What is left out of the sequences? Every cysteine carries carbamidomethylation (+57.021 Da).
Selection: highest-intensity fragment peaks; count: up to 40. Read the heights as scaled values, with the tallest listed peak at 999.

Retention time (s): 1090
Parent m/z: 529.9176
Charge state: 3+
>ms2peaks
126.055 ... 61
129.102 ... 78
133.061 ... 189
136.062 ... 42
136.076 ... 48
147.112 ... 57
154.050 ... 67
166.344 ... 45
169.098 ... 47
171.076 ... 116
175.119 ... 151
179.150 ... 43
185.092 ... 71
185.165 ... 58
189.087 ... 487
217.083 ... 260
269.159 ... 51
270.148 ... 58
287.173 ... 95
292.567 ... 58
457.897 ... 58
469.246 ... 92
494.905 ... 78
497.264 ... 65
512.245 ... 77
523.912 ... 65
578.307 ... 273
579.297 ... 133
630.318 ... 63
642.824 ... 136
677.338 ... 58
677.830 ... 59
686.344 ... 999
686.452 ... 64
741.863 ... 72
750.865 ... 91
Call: SESEYERKPSYGR (confident)
Monoisotopic mass: 1586.7325 Da
Mass error: -1.0 ppm
Source protein: Uncharacterized protein At5g39570 (At5g39570, Q9FKA5)
Residues: 186-198
Order not shown by the fragments: Y5-K8, P9-G12
Identified fragments:
686.34 y11++
189.09 a2
578.31 y9++
217.08 b2
175.12 y1
642.82 y10++
579.30 y5
750.87 y12++
741.86 y12-H2O++
523.91 prec-H2O+++
677.83 y11-NH3++
457.90 y11+++
677.34 y11-H2O++
136.08 Imm-Y

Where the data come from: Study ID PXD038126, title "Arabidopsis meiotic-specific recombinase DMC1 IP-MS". In terms of species, the sample is from Arabidopsis thaliana. Conditions of this sample: treatment: anti-FLAG immunoprecipitation. The sample was digested using trypsin. Mass spectrometer Orbitrap Fusion Lumos, fragmentation HCD.